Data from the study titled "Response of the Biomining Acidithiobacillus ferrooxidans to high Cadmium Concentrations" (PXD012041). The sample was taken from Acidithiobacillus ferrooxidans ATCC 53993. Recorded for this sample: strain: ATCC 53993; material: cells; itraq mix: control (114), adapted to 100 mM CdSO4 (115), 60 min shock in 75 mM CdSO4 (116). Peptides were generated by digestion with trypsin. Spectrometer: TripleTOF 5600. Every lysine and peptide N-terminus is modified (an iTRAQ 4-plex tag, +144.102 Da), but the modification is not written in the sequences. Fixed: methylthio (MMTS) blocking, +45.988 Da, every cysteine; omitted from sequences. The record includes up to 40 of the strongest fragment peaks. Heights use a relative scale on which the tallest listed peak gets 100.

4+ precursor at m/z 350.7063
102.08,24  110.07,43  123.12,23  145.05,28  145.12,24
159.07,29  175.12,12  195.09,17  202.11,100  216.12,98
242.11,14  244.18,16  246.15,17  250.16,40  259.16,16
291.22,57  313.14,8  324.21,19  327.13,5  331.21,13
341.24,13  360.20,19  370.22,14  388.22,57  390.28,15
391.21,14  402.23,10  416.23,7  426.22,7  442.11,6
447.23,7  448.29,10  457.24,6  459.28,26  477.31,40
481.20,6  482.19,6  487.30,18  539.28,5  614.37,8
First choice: VSGVELGHSVK, probability 0.99
PTMs: only the fixed ones
Molecular formula: C56[13C]6H106N16[15N]2O18
Theoretical neutral mass: 1398.8074 Da
Matched intensity: 20%
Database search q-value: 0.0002
Measured neutral mass: 1398.796 Da
Stretches of unproven order: G3-V4, E5-G7
Peak annotations: 291.22 -> y1, 477.31 -> y3, 487.30 -> b4, 244.18 -> b1, 390.28 -> y2, 370.22 -> b3-H2O, 331.21 -> b2, 614.37 -> y4